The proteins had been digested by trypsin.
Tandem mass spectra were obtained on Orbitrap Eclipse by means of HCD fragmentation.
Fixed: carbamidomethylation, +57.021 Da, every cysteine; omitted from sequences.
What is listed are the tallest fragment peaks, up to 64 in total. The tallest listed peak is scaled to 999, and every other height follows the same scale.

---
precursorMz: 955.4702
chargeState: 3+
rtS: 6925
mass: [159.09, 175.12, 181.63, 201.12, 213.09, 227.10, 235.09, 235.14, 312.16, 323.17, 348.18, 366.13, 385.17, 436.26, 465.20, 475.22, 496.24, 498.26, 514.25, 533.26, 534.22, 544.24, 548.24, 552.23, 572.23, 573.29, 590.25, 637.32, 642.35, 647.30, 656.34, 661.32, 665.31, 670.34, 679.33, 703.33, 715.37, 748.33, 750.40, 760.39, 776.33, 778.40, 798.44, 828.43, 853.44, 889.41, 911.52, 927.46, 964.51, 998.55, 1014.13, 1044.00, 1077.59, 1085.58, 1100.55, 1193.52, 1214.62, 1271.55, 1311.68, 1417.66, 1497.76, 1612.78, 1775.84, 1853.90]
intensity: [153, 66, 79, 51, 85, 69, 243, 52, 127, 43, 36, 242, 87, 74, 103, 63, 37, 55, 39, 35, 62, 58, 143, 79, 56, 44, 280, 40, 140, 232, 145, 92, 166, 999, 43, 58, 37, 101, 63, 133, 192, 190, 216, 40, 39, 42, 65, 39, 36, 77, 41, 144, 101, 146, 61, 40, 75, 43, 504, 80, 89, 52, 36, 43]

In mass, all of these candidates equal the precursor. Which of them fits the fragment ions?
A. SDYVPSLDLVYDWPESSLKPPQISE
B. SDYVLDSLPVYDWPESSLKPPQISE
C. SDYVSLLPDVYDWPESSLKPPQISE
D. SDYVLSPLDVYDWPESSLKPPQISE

Candidate C, SDYVSLLPDVYDWPESSLKPPQISE. Looking at matched b and y ions, we get 16 for A, 16 for B, 21 for C and 18 for D.

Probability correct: 0.99
Ion assignments:
imm(W)	159.09
internal-SL	201.12
internal-PD	213.09
internal-PE	227.10
y2+	235.09
internal-PDV	312.16
internal-PPQ	323.17
y3+	348.18
b3+	366.13
internal-PPQI	436.26
b4+	465.20
internal-PDVY	475.22
internal-PESSL	514.25
b5-H2O+	534.22
b5+	552.23
y5+	573.29
internal-PDVYD	590.25
a6+	637.32
internal-PESSLK	642.35
b6-H2O+	647.30
y12++	656.34
b6+	665.31
y6+	670.34
a7+	750.40
b7-H2O+	760.39
internal-PDVYDW	776.33
b7+	778.40
y7+	798.44
y8+	911.52
y9+	998.55
y18++	1044.00
y10+	1085.58
y19++	1100.55
y11+	1214.62
y12+	1311.68
y13+	1497.76
y14+	1612.78
y15+	1775.84